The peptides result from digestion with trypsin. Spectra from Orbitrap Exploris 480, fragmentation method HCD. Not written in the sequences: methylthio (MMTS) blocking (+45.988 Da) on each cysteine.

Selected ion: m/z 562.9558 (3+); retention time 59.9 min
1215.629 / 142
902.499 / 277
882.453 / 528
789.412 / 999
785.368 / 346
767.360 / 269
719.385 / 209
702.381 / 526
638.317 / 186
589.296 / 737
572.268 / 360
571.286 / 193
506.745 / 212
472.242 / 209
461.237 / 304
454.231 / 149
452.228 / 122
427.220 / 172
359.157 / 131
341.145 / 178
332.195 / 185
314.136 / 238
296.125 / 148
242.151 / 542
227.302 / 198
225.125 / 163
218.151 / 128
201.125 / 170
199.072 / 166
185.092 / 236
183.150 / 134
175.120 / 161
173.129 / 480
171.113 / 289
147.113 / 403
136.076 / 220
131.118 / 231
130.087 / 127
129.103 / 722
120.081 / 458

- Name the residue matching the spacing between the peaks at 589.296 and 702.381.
  The gap is 113.085, which matches leucine or isoleucine (L/I), residue mass 113.084.

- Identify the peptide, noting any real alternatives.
  IGATEPSELSIQENAK
Confidence: high, 99%
Also possible: none

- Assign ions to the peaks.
  y1+	147.113
y2+	218.151
y3+	332.195
y4+	461.237
y5+	589.296
y6+	702.381
y7+	789.412
y8+	902.499
y11+	1215.629
b2+	171.113
b3+	242.151
b5+	472.242
b8+	785.368
y1-H2O+	129.103
y1-NH3+	130.087
y2-NH3+	201.125
y5-H2O+	571.286
y5-NH3+	572.268
b5-H2O+	454.231
b7-H2O+	638.317
b8-H2O+	767.360
PS internal	185.092
EPS-H2O internal	296.125
EPS internal	314.136
GATE internal	359.157
PSEL internal	427.220

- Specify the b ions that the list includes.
  b2, b3, b5 and b8.

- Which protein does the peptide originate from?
  Fructose-bisphosphate aldolase 5, cytosolic (FBA5, O65581), residues 149 to 164.

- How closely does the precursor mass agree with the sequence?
  A theoretical m/z of 562.9563 puts the error at -1.0 ppm.

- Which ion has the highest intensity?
  mz=789.412; ion=y7+; description=the last 7 residues (SIQENAK), charge 1+